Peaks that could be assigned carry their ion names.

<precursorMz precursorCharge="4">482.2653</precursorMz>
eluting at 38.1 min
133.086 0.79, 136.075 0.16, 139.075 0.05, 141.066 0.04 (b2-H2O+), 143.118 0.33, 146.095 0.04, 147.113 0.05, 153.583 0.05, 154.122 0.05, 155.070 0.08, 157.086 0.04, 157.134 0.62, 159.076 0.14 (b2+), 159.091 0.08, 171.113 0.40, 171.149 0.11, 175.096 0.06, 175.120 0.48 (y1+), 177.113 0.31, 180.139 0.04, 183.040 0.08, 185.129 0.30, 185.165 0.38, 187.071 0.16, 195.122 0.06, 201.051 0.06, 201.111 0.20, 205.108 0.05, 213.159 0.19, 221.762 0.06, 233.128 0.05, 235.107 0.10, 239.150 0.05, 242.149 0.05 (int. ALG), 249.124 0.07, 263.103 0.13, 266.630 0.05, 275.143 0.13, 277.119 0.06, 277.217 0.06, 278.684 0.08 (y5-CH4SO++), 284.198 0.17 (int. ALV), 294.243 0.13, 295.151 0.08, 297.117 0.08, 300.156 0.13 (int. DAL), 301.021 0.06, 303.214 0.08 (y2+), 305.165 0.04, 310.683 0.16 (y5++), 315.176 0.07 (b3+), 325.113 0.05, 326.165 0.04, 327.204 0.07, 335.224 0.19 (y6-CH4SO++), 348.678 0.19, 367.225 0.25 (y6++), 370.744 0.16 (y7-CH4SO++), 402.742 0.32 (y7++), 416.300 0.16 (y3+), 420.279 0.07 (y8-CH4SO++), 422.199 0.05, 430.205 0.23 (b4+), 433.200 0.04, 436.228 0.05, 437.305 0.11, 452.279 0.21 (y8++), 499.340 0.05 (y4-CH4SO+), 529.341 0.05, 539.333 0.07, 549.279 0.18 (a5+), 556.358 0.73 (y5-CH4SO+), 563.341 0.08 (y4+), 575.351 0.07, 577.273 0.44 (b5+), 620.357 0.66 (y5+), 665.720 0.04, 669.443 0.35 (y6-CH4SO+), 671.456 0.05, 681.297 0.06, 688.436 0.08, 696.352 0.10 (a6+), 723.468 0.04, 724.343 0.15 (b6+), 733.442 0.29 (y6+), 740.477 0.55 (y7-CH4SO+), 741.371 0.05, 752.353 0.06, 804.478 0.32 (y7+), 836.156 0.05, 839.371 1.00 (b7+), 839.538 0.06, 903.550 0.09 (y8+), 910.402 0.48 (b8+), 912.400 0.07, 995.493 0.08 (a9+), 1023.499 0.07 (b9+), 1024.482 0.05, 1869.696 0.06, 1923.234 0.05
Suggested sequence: SARDFFDALVALGM(ox)LKR (very high)
Chemical formula: C86H140N24O24S; Matched intensity: 54%; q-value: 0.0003; Protein: Tetracenomycin polyketide synthesis 8-O-methyl transferase TcmO (tcmO, A0A0K2GC41); Species: Nitrospira moscoviensis; Measured neutral mass: 1925.032 Da; Order not shown by the fragments: S1-A2

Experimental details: Source species: Nitrospira moscoviensis. Recorded for this sample: strain: M-1; genome: NZ_CP011801.1; material: cells; medium: NOB mineral salts medium with nitrite; setting: membrane bioreactor, steady state; extract: membrane protein fraction (DDM solubilised). The proteins had been digested by trypsin. Instrument = Q Exactive.